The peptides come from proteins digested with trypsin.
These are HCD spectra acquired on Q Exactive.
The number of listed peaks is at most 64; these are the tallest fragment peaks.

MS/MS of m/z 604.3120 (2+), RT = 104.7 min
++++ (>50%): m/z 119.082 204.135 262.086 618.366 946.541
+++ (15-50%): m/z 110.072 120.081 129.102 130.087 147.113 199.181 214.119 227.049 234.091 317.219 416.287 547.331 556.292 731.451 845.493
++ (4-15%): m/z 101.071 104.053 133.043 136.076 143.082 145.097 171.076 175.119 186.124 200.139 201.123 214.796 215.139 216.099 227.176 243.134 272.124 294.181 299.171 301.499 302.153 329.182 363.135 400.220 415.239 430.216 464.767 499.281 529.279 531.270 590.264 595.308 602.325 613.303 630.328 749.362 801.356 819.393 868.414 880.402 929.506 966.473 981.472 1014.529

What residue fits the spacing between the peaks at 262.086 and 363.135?
The two peaks differ by 101.049; this matches threonine (T), residue mass 101.048.

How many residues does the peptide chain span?
The peptide has 11 residues.

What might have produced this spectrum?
{"TC(+57.02)TNIAMVIGK": 0.99}

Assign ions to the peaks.
M immonium (104.05), y1-H2O (129.10), y1-NH3 (130.09), C(cam) immonium (133.04), y1 (147.11), y2-H2O (186.12), y2 (204.14), internal TN (216.10), a2 (234.09), b2 (262.09), internal NIA (299.17), internal AMV (302.15), y3 (317.22), internal TNI (329.18), b3 (363.14), internal TNIA (400.22), internal IAMV (415.24), y4 (416.29), internal NIAM (430.22), y9-H2O^2 (464.77), y5 (547.33), b5 (590.26), precursor-H2O^2 (595.31), y6 (618.37), y7 (731.45), y8 (845.49), y9-NH3 (929.51), y9 (946.54)

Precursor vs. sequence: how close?
We calculate m/z 604.3123, so the error is -0.5 ppm.

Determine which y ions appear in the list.
y1, y2, y3, y4, y5, y6, y7, y8 and y9.

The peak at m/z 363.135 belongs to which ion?
m/z: 363.135 | Ion: b3 | Description: the first 3 residues (TCT), charge 1+